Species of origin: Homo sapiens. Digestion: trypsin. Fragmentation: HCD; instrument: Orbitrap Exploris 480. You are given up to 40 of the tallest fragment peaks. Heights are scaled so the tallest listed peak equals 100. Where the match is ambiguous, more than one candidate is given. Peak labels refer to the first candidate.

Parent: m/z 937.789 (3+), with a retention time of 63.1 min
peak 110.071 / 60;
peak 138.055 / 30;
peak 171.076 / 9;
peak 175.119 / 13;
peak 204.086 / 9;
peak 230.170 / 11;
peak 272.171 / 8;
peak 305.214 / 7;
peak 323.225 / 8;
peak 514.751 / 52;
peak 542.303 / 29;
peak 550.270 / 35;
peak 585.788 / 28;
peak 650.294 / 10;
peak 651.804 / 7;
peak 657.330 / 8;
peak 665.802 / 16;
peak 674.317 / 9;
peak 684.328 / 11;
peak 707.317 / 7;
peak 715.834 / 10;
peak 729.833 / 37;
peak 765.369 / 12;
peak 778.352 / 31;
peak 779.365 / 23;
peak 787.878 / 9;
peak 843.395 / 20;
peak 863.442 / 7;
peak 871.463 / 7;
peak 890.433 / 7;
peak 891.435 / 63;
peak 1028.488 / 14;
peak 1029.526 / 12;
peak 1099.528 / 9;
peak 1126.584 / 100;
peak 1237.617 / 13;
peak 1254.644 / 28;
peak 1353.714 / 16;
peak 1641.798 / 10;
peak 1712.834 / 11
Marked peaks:
mz,ion
110.071,H immonium
175.119,y1
272.171,y2
305.214,cleaved tag
514.751,b7++
542.303,y5
550.270,b8++
585.788,b9++
650.294,b3
657.330,y6
665.802,b10++
707.317,b4
729.833,b11++
778.352,b5
779.365,b12++
843.395,b13++
863.442,a6
871.463,y8
891.435,b6
1028.488,b7
1029.526,y10
1099.528,b8
1126.584,y11
1237.617,y12-NH3
1254.644,y12
1353.714,y13
1641.798,y15
1712.834,y16
Possible peptides:
- (tmtpro)-DDDGALHAAC(cam)QVQPSATLDAAQPR | 99%
Modifications: a TMTpro tag on the N-terminus and carbamidomethylation on C10
Intensity explained: 84%
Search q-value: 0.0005
Protein's organism: Homo sapiens
Stretches of unproven order: D1-D3, S15-A16, T17-L18, A20-Q22